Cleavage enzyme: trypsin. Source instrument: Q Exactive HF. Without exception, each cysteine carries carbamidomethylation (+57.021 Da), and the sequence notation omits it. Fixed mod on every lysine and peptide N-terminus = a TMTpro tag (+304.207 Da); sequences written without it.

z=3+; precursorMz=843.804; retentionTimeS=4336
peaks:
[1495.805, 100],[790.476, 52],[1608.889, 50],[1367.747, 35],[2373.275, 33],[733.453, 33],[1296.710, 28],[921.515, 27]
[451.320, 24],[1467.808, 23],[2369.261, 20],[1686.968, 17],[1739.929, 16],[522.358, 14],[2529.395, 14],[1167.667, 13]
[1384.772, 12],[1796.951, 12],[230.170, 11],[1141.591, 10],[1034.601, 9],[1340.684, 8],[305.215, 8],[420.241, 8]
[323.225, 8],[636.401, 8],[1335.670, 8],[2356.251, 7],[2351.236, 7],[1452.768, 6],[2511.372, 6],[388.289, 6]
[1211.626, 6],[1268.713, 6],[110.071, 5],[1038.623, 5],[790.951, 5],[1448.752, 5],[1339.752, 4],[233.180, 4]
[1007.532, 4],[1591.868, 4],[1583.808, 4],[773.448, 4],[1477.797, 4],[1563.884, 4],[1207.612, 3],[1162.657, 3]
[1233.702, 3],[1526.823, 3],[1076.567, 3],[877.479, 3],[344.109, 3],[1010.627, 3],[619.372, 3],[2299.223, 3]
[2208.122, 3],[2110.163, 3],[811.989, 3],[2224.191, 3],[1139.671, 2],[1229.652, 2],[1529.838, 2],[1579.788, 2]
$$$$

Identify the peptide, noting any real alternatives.
DKWEEAQLMGPNAK
Assignment confidence: high
Other contenders: nothing close

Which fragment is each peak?
cleaved tag at 305.215, b1 at 420.241, y1 at 451.320, y2 at 522.358, y3-NH3 at 619.372, y3 at 636.401, y4 at 733.453, y5-NH3 at 773.448, y5 at 790.476, KWEE internal at 877.479, y6 at 921.515, a3 at 1010.627, y7 at 1034.601, b3 at 1038.623, a4 at 1139.671, y8 at 1162.657, b4 at 1167.667, y9 at 1233.702, a5 at 1268.713, b5 at 1296.710, a6 at 1339.752, b6 at 1367.747, a7 at 1467.808, b7-H2O at 1477.797, b7 at 1495.805, b8-NH3 at 1591.868, b8 at 1608.889, b9 at 1739.929, b10 at 1796.951, y13 at 2110.163, parent at 2529.395